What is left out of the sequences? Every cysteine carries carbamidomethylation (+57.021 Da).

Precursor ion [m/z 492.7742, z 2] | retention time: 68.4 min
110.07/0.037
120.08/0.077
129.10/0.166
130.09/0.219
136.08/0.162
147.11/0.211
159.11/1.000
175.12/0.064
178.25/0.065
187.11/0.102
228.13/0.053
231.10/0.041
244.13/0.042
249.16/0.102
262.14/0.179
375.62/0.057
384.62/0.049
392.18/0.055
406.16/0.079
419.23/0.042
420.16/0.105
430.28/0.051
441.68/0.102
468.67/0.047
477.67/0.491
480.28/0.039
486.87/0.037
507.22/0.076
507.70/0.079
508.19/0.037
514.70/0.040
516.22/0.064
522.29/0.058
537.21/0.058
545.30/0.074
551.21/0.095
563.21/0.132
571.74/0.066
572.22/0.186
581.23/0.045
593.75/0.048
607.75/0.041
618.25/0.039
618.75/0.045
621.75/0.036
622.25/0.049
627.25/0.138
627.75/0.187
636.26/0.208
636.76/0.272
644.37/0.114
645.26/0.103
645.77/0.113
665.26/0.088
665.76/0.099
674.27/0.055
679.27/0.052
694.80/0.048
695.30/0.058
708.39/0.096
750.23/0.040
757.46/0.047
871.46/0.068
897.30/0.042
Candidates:
1) IYLDYLGK 0.90
Modified residues: none; Molecular formula: C48H73N9O13; Error: +1.1 ppm; Matched intensity: 17%; Backbone bonds with an ion: 4 of 7; Precursor neutral mass: 983.534 Da
Ions assigned:
- y1-H2O, 129.10
- y1-NH3, 130.09
- immonium Y, 136.08
- y1, 147.11
- y2-NH3, 187.11
- a2, 249.16
- y4, 480.28
- y6, 708.39
- y7, 871.46

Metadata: The sample originates from Moorella thermoacetica ATCC 39073. Experimental condition: strain: ATCC 39073. Protein digestion was performed with trypsin. Recorded with HCD fragmentation (instrument: Orbitrap Fusion Lumos).